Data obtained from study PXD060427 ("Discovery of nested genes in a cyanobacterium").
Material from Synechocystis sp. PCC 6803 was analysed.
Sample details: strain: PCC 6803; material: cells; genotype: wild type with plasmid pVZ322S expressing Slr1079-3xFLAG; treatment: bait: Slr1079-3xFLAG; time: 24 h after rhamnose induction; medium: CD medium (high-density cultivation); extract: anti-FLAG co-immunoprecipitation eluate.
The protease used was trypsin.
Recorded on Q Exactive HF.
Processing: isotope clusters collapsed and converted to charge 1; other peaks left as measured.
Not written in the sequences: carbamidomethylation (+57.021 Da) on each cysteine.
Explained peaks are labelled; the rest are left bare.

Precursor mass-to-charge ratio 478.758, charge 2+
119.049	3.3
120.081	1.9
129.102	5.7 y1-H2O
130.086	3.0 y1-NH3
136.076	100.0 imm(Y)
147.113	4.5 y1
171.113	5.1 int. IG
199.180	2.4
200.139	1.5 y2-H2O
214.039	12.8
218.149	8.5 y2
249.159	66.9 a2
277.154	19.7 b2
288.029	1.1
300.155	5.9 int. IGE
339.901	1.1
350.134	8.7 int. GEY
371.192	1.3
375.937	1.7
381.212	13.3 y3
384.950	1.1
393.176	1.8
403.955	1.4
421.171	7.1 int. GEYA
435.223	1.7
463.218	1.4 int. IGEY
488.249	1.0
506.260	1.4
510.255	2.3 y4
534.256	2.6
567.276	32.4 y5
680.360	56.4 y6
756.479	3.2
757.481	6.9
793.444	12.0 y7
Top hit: YLIGEYAK (prob. 99%)
Monoisotopic mass: 955.5015 Da
Intensity explained: 88%
Protein: Transaldolase (tal, P72797)
Measured neutral mass: 955.501 Da
Order not fixed by the main ion series: none